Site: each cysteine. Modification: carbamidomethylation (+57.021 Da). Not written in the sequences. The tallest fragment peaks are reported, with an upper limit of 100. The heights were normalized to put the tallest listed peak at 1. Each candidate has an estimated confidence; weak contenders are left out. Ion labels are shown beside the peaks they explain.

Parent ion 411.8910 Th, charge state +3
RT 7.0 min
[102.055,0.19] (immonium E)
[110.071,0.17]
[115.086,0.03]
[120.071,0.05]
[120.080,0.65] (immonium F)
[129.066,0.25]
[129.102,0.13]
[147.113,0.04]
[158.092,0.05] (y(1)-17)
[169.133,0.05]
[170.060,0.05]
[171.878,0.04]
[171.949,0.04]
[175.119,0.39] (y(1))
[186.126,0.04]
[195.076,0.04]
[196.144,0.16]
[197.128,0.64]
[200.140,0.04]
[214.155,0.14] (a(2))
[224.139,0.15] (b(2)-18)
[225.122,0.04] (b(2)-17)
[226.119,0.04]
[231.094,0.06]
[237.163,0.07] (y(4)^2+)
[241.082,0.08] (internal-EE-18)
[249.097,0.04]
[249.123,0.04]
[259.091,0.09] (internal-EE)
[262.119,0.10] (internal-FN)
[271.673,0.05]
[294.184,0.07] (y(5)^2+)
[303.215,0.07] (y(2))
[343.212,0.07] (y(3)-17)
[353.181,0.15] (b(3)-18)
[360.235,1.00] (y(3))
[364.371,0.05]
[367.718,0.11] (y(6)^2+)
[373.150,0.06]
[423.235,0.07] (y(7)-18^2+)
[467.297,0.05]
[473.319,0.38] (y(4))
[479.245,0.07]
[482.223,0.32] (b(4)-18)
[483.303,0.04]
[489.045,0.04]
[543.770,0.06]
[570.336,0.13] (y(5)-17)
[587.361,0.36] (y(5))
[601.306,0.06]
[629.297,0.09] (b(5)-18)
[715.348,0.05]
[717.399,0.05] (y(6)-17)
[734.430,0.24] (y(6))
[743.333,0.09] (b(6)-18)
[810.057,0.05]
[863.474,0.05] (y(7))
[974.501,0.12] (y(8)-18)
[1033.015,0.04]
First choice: QIEEFNIGKR - confident
Theoretical neutral mass: 1232.6513 Da
Matched intensity: 67%
Bond coverage: 7 of 9
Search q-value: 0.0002
Neutral mass: 1232.651 Da
Order not shown by the fragments: Q1-E3

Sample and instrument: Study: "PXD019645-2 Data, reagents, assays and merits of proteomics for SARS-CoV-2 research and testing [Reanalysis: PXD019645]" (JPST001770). Protease: trypsin. MS used: Orbitrap Fusion Lumos.